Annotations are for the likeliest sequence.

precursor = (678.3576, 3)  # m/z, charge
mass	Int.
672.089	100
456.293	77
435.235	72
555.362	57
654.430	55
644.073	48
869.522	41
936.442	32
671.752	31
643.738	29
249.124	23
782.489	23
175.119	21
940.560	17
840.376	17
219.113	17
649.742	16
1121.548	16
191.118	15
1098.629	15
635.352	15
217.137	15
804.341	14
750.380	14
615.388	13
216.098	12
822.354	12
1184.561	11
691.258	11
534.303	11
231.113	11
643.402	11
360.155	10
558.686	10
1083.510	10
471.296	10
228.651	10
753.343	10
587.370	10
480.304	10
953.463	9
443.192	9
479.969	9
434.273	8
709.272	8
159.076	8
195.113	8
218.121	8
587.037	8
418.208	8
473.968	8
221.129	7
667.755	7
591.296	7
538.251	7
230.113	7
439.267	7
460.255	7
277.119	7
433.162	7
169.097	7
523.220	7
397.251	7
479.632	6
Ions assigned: 175.119: y1 +R, 456.293: y4 +PLA, 228.651: y4++, 555.362: y5 +V, 654.430: y6 +V, 782.489: y7 +Q, 869.522: y8 +S, 940.560: y9 +A, 1098.629: y11 +SA, 277.119: b2 +EF, 709.272: b6, 822.354: b7 +I, 439.267: y4-NH3, 360.155: b3-H2O, 691.258: b6-H2O, 804.341: b7-H2O, 249.124: a2, 230.113: int(SAA)
Top hit: EFTTDDILSAASQVVPLAR (prob. 0.99)
Molecular formula: C89H145N23O31
Calculated monoisotopic mass: 2032.0477 Da
Mass error: +1.6 ppm
Explained intensity: 37%
Bond coverage: 11 of 18
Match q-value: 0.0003
From protein: Uncharacterized AAA domain-containing protein ycf46 (ycf46, Q55174)
Residues: 450-468
Taxon: Synechocystis sp.
Order not shown by the fragments: E1-F2, T3-D6, S9-A10, P16-A18
Probably mixed in: MIYDIFMPALSSTMTEGK/3 at m/z 678.99, with 523.220: b4, 753.343: y7, 840.376: y8, 953.463: y9, 1121.548: y11

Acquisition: The sample derives from Synechocystis sp. PCC 6803 substr. GT-I. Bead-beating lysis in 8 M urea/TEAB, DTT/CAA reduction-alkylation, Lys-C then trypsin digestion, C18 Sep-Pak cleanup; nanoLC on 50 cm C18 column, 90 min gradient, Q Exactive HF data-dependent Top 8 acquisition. Experimental condition: strain: PCC 6803 substrain GT-I; material: cells; medium: BG-11; setting: turbidostat photobioreactor, artificial day-night light regime, 7% CO2. The peptides result from digestion with trypsin. These are HCD spectra acquired on Q Exactive HF.